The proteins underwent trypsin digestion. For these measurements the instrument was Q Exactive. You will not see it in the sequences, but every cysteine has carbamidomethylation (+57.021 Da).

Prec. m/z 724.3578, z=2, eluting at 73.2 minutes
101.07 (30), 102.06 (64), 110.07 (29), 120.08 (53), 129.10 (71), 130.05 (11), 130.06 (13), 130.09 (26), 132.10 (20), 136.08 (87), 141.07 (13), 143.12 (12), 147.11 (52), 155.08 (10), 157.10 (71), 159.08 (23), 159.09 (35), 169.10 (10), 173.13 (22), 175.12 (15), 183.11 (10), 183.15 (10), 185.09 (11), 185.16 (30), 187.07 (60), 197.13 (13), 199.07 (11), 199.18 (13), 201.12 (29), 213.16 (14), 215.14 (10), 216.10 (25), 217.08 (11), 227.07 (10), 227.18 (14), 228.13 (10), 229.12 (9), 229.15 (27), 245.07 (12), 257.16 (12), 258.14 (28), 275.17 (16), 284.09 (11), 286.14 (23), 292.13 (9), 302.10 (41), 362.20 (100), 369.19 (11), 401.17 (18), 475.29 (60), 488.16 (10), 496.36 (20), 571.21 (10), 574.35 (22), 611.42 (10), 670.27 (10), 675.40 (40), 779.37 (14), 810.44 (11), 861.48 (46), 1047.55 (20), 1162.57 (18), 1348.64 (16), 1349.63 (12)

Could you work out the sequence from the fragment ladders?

The precursor, m/z 724.3578 with charge state 2+, has neutral mass 1446.701 Da.

Starting from water plus a proton (19.018), the y series reads from the C-terminus:
y1 147.11: +128.09 = K
y2 275.17: +128.06 = Q
y3 362.20: +87.03 = S
y4 475.29: +113.09 = L/I
y5 574.35: +99.06 = V
y6 675.40: +101.05 = T
y7 861.48: +186.08 = W
y 1047.55: +186.07 = a gap (could be W, or A + D, or E + G, in either order)
y 1162.57: +115.02 = D
y 1348.64: +186.07 = a gap (could be W, or A + D, or E + G, in either order)
MH+ - last y ion: 99.07 = V

b series, N-terminal residue first, counted from a proton (1.007):
b 157.10: +156.09 = a gap (could be R, or G + V, in either order)
b 286.14: +129.04 = E
b 401.17: +115.03 = D

The complement of y 1348.64 lies 57.02 from b 157.10: G

Result: VGED<gap 186.07>WTVLSQK, incomplete where a mass is shown. Any L could be I.

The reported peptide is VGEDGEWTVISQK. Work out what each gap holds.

- GE: calculated 186.064, observed 186.07
The peptide's calculated mass is 1446.699 Da.

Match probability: 99%
Peak annotations:
101.07: Imm-Q
102.06: Imm-E
129.10: a2
130.09: y1-NH3
147.11: y1
157.10: b2
159.08: internal GE-CO
159.09: Imm-W
173.13: internal TV-CO
183.11: internal TV-H2O
185.16: internal VI-CO
187.07: internal GE
201.12: internal TV
213.16: internal VI
216.10: internal SQ
217.08: internal ED-CO
227.07: internal ED-H2O
245.07: internal ED
257.16: y2-H2O
258.14: a3
275.17: y2
284.09: internal GED-H2O
286.14: b3
302.10: internal GED
362.20: y3
401.17: b4
475.29: y4
574.35: y5
675.40: y6
861.48: y7
1047.55: y9
1162.57: y10
1348.64: y12